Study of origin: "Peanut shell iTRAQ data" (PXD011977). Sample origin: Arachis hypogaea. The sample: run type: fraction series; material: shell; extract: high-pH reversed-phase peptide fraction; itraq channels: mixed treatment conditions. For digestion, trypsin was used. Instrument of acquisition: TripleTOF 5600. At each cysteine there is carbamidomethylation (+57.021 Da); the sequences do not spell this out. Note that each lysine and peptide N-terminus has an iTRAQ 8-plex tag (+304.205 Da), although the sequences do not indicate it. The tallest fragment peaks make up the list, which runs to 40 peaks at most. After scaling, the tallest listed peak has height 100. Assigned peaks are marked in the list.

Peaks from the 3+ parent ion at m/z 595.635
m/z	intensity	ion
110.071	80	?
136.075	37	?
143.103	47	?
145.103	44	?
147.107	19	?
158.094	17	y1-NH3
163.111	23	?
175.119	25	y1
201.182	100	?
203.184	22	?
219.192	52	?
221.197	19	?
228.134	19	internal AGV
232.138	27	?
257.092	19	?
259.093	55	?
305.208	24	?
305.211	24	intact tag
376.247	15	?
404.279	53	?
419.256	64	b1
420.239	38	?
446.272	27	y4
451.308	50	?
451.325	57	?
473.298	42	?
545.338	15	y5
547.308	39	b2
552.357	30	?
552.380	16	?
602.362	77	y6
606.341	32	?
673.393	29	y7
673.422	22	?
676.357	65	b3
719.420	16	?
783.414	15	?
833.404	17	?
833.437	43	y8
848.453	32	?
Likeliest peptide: NQEFECAGVALSR
Probability correct: 99%
Modifications: only the fixed ones
Elemental formula: C68[13C]7H121N22[15N]O25S
Monoisotopic mass: 1783.8830 Da
Bond coverage: 9 of 12
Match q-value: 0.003
Observed mass: 1783.883 Da
Specificity: one end was not made by the enzyme